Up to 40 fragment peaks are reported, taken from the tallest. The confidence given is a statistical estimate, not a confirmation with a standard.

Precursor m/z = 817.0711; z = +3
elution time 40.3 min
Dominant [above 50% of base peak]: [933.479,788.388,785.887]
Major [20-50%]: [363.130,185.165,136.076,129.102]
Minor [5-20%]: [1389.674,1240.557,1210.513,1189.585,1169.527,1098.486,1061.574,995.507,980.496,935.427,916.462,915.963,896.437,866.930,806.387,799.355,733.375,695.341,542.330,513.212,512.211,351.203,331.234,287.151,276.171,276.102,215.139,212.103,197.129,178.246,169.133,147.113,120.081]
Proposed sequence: LTM(ox)QQVETIAQ(deam)GHVYTGEDALK [0.95]
PTMs: oxidation on M3 and deamidation on Q11; Molecular formula: C105H169N27O38S; Intensity explained: 28%; Residues whose order the peaks leave open: L1-T2, M3-Q4, E7-I9, A10-Q11, G12-H13, T16-D19, A20-L21
Fragment ions:
* 129.102 = y1-H2O
* 136.076 = imm(Y)
* 147.113 = y1
* 197.129 = b2-H2O
* 215.139 = b2
* 331.234 = y3
* 695.341 = y13++
* 733.375 = y7
* 866.930 = y16++
* 896.437 = y8
* 916.462 = y17++
* 980.496 = y18++
* 995.507 = y9
* 1189.585 = y11
* 1389.674 = y13

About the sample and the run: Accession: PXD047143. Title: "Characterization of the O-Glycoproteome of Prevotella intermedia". Sample from Prevotella intermedia ATCC 25611 = DSM 20706. The sample: strain: ATCC 25611. Cleaved with trypsin. Instrument of acquisition: Orbitrap Fusion Lumos.